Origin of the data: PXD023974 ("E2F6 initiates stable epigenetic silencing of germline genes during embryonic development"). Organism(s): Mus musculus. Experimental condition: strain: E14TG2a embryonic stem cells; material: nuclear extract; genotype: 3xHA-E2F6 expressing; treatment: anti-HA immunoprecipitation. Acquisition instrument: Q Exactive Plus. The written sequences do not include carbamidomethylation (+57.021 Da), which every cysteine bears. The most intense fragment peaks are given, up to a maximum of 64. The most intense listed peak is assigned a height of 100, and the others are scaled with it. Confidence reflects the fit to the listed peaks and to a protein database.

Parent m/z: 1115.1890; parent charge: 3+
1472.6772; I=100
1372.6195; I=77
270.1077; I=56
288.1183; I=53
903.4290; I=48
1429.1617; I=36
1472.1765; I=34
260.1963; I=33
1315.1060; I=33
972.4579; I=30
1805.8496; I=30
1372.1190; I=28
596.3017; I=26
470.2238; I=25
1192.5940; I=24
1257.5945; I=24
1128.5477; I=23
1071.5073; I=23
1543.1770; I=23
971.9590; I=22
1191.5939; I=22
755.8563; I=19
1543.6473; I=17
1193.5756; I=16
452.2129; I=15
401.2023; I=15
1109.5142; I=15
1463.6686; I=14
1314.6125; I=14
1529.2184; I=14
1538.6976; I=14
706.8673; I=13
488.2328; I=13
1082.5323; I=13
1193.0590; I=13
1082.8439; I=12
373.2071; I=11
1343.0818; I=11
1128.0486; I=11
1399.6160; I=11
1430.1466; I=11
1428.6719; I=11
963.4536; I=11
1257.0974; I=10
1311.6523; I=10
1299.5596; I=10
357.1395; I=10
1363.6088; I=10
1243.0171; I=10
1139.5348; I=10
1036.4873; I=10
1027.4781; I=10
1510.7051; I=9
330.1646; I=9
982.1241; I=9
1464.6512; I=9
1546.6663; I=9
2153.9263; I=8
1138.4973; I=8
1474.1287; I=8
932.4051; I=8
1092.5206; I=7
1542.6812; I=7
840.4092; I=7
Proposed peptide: unassigned